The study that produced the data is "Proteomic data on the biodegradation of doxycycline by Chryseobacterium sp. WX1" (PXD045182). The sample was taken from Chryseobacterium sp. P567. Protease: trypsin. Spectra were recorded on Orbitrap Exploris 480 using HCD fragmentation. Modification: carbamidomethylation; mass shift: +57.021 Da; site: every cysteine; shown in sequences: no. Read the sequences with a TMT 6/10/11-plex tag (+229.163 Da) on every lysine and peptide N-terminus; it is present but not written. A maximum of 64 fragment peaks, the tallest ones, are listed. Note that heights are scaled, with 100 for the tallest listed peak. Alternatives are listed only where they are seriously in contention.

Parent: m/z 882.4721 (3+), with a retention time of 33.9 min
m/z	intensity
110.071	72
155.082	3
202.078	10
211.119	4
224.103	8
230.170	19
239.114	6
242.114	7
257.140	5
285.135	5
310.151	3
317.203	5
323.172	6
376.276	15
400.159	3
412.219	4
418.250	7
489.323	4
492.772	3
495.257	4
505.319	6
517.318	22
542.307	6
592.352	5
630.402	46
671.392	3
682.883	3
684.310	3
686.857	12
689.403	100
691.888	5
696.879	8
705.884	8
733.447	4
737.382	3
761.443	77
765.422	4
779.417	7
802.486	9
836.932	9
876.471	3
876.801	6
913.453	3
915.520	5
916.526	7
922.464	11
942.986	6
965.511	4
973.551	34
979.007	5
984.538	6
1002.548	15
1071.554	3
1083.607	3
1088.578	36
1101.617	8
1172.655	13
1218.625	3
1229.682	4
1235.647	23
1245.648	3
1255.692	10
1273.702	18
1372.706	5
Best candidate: STVIMPGSVATHFN[+0.9840]GNIPSEK [99%]
Formula: C111[13C]8H191N27[15N]2O36S
Precursor mass error: +0.3 ppm
Cleavages seen: 19 of 20
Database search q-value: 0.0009
Observed mass: 2644.394 Da
Stretches of unproven order: P6-G7
Peak identities:
* 376.28 = y1
* 505.32 = y2
* 592.35 = y3
* 689.40 = y4
* 802.49 = y5
* 916.53 = y6
* 973.55 = y7
* 1088.58 = y8
* 1235.65 = y9
* 1372.71 = y10
* 686.86 = y10^2
* 737.38 = y11^2
* 942.99 = y16^2
* 317.20 = b1
* 418.25 = b2
* 517.32 = b3
* 630.40 = b4
* 761.44 = b5
* 915.52 = b7
* 1002.55 = b8
* 1101.62 = b9
* 1172.66 = b10
* 1273.70 = b11
* 705.88 = b12^2
* 779.42 = b13^2
* 836.93 = b14^2
* 922.46 = b16^2
* 979.01 = b17^2
* 671.39 = y4-H2O
* 1071.55 = y8-NH3
* 1218.63 = y9-NH3
* 984.54 = b8-H2O
* 1083.61 = b9-H2O
* 1255.69 = b11-H2O
* 696.88 = b12-H2O^2
* 913.45 = b16-H2O^2
* 489.32 = a3
* 733.45 = a5
* 876.47 = precursor-H2O^3
* 876.80 = precursor-NH3^3
* 155.08 = internal PG
* 211.12 = internal TH-CO
* 224.10 = internal PGS-H2O
* 239.11 = internal TH
* 242.11 = internal PGS
* 257.14 = internal HF-CO
* 285.14 = internal HF
* 310.15 = internal ATH
* 400.16 = internal HFN[+0.9840]
* 412.22 = internal NIPS
* 110.07 = immonium H
* 230.17 = whole tag